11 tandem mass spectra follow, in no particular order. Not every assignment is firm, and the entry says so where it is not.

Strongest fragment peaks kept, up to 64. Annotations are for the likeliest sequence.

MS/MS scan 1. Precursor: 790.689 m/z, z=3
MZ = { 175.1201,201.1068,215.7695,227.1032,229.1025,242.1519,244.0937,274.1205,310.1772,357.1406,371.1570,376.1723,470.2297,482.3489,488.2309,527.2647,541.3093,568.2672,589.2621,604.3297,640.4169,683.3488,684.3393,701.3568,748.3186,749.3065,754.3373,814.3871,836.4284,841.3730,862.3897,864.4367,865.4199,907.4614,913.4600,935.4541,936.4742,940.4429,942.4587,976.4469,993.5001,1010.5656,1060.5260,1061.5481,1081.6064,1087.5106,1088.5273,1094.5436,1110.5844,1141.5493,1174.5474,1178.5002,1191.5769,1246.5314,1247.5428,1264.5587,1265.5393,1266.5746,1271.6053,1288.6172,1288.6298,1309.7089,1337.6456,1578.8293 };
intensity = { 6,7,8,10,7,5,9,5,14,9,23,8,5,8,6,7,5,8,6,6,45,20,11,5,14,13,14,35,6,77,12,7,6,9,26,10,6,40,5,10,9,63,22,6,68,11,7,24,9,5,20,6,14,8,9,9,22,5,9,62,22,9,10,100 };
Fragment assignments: y2 = 310.1772; y4 = 568.2672; y5 = 754.3373; y6 = 841.3730; y7 = 940.4429; y8 = 1087.5106; y9 = 1174.5474; b6-H2O = 748.3186; b6-NH3 = 749.3065; b7-NH3 = 862.3897; b8-H2O 2+ = 488.2309; b10-NH3 = 1178.5002; b10-H2O 2+ = 589.2621
Suggested sequence: QWQAHDLNSDSFVSWEEYK isolated at M+1, probability 90%
Chemical formula: C107H145N27O35; Taxon: Danio rerio; Measured neutral mass: 2369.045 Da (M+1 peak)

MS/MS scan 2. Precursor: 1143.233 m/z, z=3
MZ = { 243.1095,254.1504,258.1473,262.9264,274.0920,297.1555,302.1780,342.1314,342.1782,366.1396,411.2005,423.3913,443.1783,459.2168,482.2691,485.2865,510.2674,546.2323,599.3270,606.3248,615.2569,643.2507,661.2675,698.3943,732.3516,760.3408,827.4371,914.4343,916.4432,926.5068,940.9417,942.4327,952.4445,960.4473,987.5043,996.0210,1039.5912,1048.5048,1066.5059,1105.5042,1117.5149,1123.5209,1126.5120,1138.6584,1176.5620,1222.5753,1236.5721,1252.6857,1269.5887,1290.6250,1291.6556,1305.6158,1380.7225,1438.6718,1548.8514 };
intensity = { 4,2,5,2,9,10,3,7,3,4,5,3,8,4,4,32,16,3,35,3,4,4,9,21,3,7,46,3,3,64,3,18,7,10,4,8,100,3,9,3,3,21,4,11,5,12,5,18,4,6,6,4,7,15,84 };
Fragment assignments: y5 = 485.2865; y6 = 599.3270; y7 = 698.3943; y8 = 827.4371; y9 = 926.5068; y10 = 1039.5912; y11 = 1138.6584; y12 = 1252.6857; y15 = 1548.8514; y19 2+ = 996.0210; b5 = 546.2323; b6 = 661.2675; b7 = 760.3408; b9 = 960.4473; b10 = 1123.5209; b11 = 1222.5753; y19-NH3 2+ = 987.5043; b6-H2O = 643.2507; b9-H2O = 942.4327; b10-H2O = 1105.5042; b12-H2O = 1305.6158; QN internal = 243.1095; PAQ internal = 297.1555; PDE internal = 342.1314; QNV internal = 342.1782; PAQN internal = 411.2005; PDET internal = 443.1783; PAQNV internal = 510.2674
Suggested sequence: P[Oxidation]GMPFDVSIYVTNPDETPAQNVIVEVNPGGVR, probability 70% / PGM[Oxidation]PFDVSIYVTNPDETPAQNVIVEVNPGGVR, probability 25% / PGMP[Oxidation]FDVSIYVTNPDETPAQNVIVEVNPGGVR, probability 5%
These differ only in where the modification sits.
Taxon: Danio rerio; Measured neutral mass: 3426.677 Da

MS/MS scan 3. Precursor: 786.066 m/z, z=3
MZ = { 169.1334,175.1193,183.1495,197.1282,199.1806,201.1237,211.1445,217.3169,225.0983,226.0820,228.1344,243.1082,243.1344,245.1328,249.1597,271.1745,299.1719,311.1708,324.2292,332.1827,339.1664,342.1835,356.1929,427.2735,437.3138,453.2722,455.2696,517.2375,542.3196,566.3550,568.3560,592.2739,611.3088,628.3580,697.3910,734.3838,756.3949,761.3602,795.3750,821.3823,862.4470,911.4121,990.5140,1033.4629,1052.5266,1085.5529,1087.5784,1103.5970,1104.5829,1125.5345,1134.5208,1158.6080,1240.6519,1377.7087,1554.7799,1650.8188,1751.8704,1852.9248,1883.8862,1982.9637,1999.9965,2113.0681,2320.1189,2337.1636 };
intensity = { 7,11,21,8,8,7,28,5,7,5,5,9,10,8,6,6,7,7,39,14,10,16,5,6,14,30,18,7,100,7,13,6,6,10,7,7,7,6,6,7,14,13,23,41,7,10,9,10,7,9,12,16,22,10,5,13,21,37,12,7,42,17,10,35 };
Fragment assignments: y1 = 175.1193; y5 2+ = 332.1827; y6 = 734.3838; y7 = 862.4470; y8 = 990.5140; y9 = 1103.5970; y10 = 1240.6519; y11 = 1377.7087; y13 = 1650.8188; y14 = 1751.8704; y15 = 1852.9248; y16 = 1999.9965; y17 = 2113.0681; b2 = 243.1082; b3 = 356.1929; y16-NH3 = 1982.9637; b2-H2O = 225.0983; b2-NH3 = 226.0820; b3-NH3 = 339.1664
Suggested sequence: QNLFTTWSHHLQQANVQFR isolated at M+1, probability 99%
Chemical formula: C106H155N33O29; Taxon: Danio rerio; Measured neutral mass: 2355.176 Da (M+1 peak)

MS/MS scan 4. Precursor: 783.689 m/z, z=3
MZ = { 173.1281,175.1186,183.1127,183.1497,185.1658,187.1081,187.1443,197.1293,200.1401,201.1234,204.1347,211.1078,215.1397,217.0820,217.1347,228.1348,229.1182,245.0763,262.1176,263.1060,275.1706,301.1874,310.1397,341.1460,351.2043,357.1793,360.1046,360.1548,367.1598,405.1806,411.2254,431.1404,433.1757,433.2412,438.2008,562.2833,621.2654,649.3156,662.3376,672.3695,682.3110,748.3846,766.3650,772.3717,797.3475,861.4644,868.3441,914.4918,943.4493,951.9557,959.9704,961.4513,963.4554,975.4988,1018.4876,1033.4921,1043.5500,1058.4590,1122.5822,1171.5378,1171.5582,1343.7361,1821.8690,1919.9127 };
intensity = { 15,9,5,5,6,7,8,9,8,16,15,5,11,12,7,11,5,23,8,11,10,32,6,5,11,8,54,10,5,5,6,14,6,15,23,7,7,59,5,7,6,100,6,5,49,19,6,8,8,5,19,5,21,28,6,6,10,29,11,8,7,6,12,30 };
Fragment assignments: y2 = 204.1347; y3 = 275.1706; y5 = 433.2412; y6 = 562.2833; y7 = 649.3156; y8 = 748.3846; y9 = 861.4644; y11 = 1122.5822; y18 = 1821.8690; y19 2+ = 959.9704; b2 = 245.0763; b3 = 360.1046; b4 = 431.1404; y2-NH3 = 187.1081; a2 = 217.0820; NI-CO internal = 200.1401; NI internal = 228.1348; FN internal = 262.1176; PPN[Deamidated] internal = 310.1397; PN[Deamidated]GA internal = 341.1460; PFD internal = 360.1548; PPN[Deamidated]G internal = 367.1598; PPN[Deamidated]GA internal = 438.2008; PFDFN internal = 621.2654
Suggested sequence: DEDAPPN[Deamidated]GAPFDFNIVSEGTAGK, probability 98%
Chemical formula: C102H149N25O39; Taxon: Danio rerio; Measured neutral mass: 2348.045 Da

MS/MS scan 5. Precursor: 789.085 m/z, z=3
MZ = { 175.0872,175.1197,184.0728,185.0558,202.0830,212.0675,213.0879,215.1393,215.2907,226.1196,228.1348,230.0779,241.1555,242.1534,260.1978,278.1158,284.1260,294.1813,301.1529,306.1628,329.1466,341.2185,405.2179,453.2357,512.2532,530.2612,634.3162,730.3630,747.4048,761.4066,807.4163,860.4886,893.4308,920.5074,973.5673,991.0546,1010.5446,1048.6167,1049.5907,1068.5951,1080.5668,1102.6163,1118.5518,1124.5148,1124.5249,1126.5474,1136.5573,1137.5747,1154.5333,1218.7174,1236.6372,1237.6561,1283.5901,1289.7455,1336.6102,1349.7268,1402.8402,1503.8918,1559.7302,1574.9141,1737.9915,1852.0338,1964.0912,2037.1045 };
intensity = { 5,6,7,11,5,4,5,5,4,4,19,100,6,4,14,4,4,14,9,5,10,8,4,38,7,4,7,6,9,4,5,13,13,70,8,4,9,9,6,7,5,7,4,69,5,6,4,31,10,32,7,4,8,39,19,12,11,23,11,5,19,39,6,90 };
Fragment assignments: y2 = 260.1978; y8 = 920.5074; y9 = 1048.6167; y11 = 1218.7174; y12 = 1289.7455; y13 = 1402.8402; y14 = 1503.8918; y15 = 1574.9141; y16 = 1737.9915; y17 = 1852.0338; y19 = 2037.1045; y20 2+ = 1068.5951; b2 = 230.0779; b3 = 329.1466; y16-H2O 2+ = 860.4886; y19-NH3 2+ = 1010.5446; b2-H2O = 212.0675; a2 = 202.0830; a3 = 301.1529; TI internal = 215.1393; IAG internal = 242.1534; NY internal = 278.1158
Suggested sequence: NN[Deamidated]VGQNYATIAGLKPGTEYIIK, probability 80% / N[Deamidated]NVGQNYATIAGLKPGTEYIIK, probability 20%
These differ only in where the modification sits.
Taxon: Danio rerio; Measured neutral mass: 2364.233 Da

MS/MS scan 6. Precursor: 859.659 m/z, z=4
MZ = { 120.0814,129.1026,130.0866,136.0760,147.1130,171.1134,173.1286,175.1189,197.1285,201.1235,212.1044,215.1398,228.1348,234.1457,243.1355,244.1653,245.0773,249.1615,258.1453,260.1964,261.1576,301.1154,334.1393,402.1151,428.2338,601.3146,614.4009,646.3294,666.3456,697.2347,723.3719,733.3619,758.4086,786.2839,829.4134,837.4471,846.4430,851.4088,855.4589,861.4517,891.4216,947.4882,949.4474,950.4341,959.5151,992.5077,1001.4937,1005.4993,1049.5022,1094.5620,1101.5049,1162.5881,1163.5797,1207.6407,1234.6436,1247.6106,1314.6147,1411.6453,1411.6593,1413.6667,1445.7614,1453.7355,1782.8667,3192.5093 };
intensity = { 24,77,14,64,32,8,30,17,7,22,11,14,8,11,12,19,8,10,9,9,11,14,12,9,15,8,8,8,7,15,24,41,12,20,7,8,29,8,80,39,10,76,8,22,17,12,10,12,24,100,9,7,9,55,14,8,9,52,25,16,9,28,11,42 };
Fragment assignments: y1 = 147.1130; y2 = 260.1964; y8 = 758.4086; y9 = 855.4589; y9 2+ = 428.2338; y10 = 992.5077; y17 2+ = 891.4216; y30 = 3192.5093; b2 = 243.1355; b10 = 1049.5022; y1-H2O = 129.1026; y1-NH3 = 130.0866; y4-NH3 2+ = 201.1235; y9-H2O = 837.4471; y26-H2O 2+ = 1411.6593; a2 = 215.1398; GQD internal = 301.1154; F immonium = 120.0814; Y immonium = 136.0760
Suggested sequence: LEPPTGDELPARDFDPGQDTYQHPPADGSALK isolated at M+1, probability 90%
Chemical formula: C150H224N40O53; Taxon: Danio rerio; Measured neutral mass: 3434.607 Da (M+1 peak)

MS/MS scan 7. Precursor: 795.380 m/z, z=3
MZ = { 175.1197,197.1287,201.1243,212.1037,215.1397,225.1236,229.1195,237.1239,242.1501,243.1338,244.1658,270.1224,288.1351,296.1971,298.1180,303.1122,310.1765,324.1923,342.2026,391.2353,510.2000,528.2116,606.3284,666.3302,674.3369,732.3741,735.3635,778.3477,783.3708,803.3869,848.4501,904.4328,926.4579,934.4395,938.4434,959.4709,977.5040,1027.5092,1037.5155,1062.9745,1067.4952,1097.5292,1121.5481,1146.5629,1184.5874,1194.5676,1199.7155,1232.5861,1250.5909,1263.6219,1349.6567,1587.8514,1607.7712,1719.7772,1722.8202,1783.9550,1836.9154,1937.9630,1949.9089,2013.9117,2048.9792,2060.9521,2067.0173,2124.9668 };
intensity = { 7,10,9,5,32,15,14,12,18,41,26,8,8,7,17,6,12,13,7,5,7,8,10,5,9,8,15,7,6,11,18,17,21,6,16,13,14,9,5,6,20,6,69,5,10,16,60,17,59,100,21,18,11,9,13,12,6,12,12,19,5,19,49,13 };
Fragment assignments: y1 = 175.1197; y5 = 674.3369; y6 = 803.3869; y7 = 904.4328; y8 = 1067.4952; y10 = 1263.6219; y13 = 1607.7712; y14 = 1722.8202; y17-NH3 = 2048.9792; b2-H2O = 298.1180; b4-H2O = 528.2116; b17-H2O = 2060.9521; a2 = 288.1351
Suggested sequence: EWETLDDTKPVYTEEELQR isolated at M+3, probability 90%
Chemical formula: C104H157N25O39; Taxon: Danio rerio; Measured neutral mass: 2383.118 Da (M+3 peak)

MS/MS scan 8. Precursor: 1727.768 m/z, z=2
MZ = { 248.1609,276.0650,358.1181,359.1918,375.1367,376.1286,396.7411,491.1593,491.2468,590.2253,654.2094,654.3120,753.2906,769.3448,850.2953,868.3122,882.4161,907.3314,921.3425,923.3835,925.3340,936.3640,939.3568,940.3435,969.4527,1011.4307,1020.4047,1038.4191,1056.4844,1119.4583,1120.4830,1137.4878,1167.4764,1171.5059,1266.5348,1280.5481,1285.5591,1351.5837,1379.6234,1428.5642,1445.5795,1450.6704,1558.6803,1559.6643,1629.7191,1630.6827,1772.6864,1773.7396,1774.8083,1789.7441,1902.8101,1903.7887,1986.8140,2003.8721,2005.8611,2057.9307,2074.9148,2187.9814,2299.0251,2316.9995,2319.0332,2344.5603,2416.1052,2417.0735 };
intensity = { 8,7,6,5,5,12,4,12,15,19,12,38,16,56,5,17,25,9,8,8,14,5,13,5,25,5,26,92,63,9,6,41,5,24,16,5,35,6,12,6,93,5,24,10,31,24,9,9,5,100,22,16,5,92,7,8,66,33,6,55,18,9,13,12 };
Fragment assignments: y2 = 248.1609; y4 = 491.2468; y5 = 654.3120; y6 = 769.3448; y7 = 882.4161; y8 = 969.4527; y9 = 1056.4844; y10 = 1171.5059; y11 = 1285.5591; y12 = 1445.5795; y13 = 1558.6803; y14 = 1629.7191; y15 = 1789.7441; y16 = 1902.8101; y17 = 2003.8721; y18 = 2074.9148; y19 = 2187.9814; y20 = 2316.9995; y21 = 2416.1052; b3 = 375.1367; b5 = 590.2253; b6 = 753.2906; b7 = 868.3122; b8 = 925.3340; b9 = 1038.4191; b10 = 1137.4878; b11 = 1266.5348; b12 = 1379.6234; b13 = 1450.6704; y3-H2O = 359.1918; y12-NH3 = 1428.5642; y15-NH3 = 1772.6864; y17-NH3 = 1986.8140; y20-H2O = 2299.0251; b7-H2O = 850.2953; b8-H2O = 907.3314; b9-H2O = 1020.4047; b10-NH3 = 1120.4830; DC[Carbamidomethyl] internal = 276.0650; C[Carbamidomethyl]SQ-H2O internal = 358.1181; C[Carbamidomethyl]SQ internal = 376.1286; DC[Carbamidomethyl]SQ internal = 491.1593
Suggested sequence: VDC[Carbamidomethyl]SQYDGLVELATIC[Carbamidomethyl]ALC[Carbamidomethyl]NDSSLDYNETK isolated at M+1, probability 99%
Chemical formula: C143H225N37O56S3; Taxon: Danio rerio; Measured neutral mass: 3453.521 Da (M+1 peak)

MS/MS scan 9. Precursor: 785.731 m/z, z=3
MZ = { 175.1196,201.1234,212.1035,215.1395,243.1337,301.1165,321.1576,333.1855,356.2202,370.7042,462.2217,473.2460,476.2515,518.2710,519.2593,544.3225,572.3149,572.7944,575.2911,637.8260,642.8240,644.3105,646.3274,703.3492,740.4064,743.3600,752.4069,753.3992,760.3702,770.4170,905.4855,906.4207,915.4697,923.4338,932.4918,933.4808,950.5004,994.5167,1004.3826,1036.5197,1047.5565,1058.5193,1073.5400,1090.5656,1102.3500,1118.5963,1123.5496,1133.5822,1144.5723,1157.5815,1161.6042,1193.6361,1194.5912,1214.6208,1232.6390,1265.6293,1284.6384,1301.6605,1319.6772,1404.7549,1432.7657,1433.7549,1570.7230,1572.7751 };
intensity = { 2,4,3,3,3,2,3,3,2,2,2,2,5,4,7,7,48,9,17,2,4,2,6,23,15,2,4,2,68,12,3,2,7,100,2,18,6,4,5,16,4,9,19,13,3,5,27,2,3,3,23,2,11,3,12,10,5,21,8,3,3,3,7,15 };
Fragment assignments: y1 = 175.1196; y3 = 333.1855; y5 = 518.2710; y6 = 575.2911; y7 = 646.3274; y8 = 703.3492; y9 = 760.3702; y10 = 923.4338; y10 2+ = 462.2217; y11 = 1036.5197; y12 = 1123.5496; y13 = 1194.5912; y14 = 1265.6293; b4 = 473.2460; b5 = 572.3149; b7 = 770.4170; b8 = 933.4808; b9 = 1090.5656; b10 = 1161.6042; b11 = 1232.6390; b12 = 1319.6772; b13 = 1432.7657; b7-H2O = 752.4069; b8-H2O = 915.4697; b9-NH3 = 1073.5400; b10-NH3 = 1144.5723; b10-NH3 2+ = 572.7944; b11-H2O = 1214.6208; b12-H2O = 1301.6605; a5 = 544.3225; a8 = 905.4855; a13 = 1404.7549; SI internal = 201.1234; YR[Deamidated] internal = 321.1576; PTYR[Deamidated] internal = 519.2593
Suggested sequence: RTTNVPTYR[Deamidated]AASIYGGAGGQGTR, probability 99%
Chemical formula: C99H159N33O34; Measured neutral mass: 2354.171 Da

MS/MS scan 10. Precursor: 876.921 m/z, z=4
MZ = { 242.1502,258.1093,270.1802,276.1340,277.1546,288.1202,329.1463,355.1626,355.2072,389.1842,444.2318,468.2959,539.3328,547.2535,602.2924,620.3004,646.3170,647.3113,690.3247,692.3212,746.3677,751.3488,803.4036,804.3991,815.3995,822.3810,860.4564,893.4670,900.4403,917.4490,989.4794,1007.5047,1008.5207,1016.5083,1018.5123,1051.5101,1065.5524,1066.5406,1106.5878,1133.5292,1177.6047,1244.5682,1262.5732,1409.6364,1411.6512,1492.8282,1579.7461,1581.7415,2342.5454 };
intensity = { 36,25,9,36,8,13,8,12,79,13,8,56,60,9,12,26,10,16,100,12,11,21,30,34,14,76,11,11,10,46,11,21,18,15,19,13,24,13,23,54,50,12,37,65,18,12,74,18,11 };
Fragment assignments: y3 = 355.2072; y4 = 468.2959; y5 = 539.3328; y6 = 690.3247; y7 = 803.4036; y8 = 917.4490; y9 = 1018.5123; y10 = 1133.5292; y11 = 1262.5732; y12 = 1409.6364; y14 = 1579.7461; b2 = 276.1340; b6 = 620.3004; b7 = 751.3488; b8 = 822.3810; y8-NH3 = 900.4403; y11-H2O = 1244.5682; b6-H2O = 602.2924; LQ internal = 242.1502; QE internal = 258.1093; LVG internal = 270.1802; YL internal = 277.1546; EAS internal = 288.1202; QEA internal = 329.1463; SAVM internal = 389.1842
Suggested sequence: FQSSAVMALQEASEAYLVGLFEDTNLC[Trioxidation]AIHAK, probability 40% / other, probability 60%
Measured neutral mass: 3503.655 Da

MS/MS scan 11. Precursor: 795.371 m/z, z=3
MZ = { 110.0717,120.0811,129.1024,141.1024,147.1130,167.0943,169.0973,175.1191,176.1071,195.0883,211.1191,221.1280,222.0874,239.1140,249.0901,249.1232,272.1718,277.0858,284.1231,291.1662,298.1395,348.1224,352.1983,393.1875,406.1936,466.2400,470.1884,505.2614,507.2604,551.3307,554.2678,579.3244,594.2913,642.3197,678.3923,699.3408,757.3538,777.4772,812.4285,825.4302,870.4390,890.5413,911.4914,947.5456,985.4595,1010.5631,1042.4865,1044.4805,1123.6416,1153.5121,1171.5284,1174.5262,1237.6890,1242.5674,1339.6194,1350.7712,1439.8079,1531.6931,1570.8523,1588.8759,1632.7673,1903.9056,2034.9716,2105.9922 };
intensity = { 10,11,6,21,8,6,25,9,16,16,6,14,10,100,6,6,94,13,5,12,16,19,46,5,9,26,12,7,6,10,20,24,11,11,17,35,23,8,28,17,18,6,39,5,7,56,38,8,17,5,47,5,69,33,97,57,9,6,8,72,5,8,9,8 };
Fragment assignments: y1 = 175.1191; y2 = 272.1718; y7 = 825.4302; y17 = 1903.9056; y18 = 2034.9716; y19 = 2105.9922; b2 = 277.0858; b3 = 348.1224; b3-CH4SO = 284.1231; a2 = 249.0901
Suggested sequence: M[Oxidation]EAMTSAAQYIQTDPANRDPR isolated at M+2, probability 55% / other, probability 45%
Measured neutral mass: 2383.091 Da (M+2 peak)

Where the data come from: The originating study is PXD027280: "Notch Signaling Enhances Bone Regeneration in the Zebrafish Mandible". organism=Danio rerio. Homogenized mandible tissue protein (200 µg) digested by FASP with LysC and trypsin, C18 desalted; nanoUPLC 180 min reversed-phase gradient on Q Exactive HF, positive ESI, Top15 data-dependent HCD. Peptides were generated by digestion with trypsin. The instrument was Q Exactive HF. The software merged each recognised isotope cluster into one peak at charge 1.